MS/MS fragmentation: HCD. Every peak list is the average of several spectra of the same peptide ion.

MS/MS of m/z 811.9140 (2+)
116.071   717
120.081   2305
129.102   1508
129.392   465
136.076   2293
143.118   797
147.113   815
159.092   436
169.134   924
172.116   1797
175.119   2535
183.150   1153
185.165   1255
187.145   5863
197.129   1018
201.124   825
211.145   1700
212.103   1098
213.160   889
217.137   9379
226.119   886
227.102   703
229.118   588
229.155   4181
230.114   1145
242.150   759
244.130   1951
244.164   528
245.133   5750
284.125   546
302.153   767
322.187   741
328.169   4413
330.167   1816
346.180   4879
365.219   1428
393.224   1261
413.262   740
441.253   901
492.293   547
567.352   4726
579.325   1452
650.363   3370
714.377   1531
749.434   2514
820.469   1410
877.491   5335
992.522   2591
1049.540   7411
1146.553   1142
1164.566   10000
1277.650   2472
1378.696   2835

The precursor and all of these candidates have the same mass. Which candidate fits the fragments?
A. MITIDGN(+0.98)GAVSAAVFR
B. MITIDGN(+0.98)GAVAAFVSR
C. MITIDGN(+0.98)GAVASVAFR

C

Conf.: 0.99
Fragment matches: 1164.57 [y12] | 217.14 [a2] | 1049.54 [y11] | 245.13 [b2] | 877.49 [y9] | 346.18 [b3] | 328.17 [b3-18] | 650.36 [y6] | 1378.70 [y14] | 992.52 [y10] | 175.12 [y1] | 749.43 [y7] | 1277.65 [y13] | 120.08 [Imm-F] | 330.17 [internal TID] | 579.33 [y5] | 820.47 [y8] | 393.22 [y3] | 1146.55 [y12-18] | 441.25 [b4-18] | 201.12 [internal ID-28] | 242.15 [internal AVA] | 322.19 [y2] | 229.12 [internal ID] | 492.29 [y4]